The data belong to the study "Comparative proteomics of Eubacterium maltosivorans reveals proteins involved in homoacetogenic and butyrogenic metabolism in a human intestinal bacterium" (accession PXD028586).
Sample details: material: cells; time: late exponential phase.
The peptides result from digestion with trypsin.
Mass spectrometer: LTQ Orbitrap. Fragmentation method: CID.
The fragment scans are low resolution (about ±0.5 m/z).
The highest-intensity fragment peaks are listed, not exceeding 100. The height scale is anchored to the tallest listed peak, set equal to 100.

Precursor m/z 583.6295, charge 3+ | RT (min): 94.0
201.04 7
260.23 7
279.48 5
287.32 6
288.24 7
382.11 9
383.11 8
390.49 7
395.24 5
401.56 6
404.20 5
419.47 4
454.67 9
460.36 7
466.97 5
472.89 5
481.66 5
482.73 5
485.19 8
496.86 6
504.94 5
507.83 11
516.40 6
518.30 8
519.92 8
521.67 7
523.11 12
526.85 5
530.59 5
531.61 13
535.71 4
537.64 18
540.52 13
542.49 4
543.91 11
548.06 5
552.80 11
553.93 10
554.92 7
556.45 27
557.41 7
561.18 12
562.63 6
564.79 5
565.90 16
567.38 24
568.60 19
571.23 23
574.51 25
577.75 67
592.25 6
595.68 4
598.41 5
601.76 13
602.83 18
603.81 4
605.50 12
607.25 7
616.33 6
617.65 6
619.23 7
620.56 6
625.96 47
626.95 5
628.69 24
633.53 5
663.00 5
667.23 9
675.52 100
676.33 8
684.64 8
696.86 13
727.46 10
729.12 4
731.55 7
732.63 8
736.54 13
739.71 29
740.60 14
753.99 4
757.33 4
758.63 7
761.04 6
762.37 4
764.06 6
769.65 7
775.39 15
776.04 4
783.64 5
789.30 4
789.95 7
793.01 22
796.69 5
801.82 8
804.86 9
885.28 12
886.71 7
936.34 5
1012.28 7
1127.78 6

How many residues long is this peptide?
15 residues.

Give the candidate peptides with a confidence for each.
QAAEVEM[+15.9949]QKIESELK 99%

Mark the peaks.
[(260.23, "y_2 +LK"), (605.50, "y_5 +ESE"), (625.96, "y_10(2+)"), (675.52, "y_11(2+) +V"), (516.40, "b_9(2+)"), (736.54, "b_13-H2O(2+)"), (793.01, "b_14-H2O(2+)"), (775.39, "b_7 or y_13(2+)"), (577.75, "parent-H2O(3+)")]

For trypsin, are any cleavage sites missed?
Missed after K9; count 1.

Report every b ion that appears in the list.
b9.

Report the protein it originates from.
Toxic anion resistance protein (CPZ25_000255, A0A4P9C3D2), residues 361 to 375.

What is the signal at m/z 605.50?
The ion y_5 gives the peak at m/z 605.50; it corresponds to the last 5 residues (ESELK), charge 1+.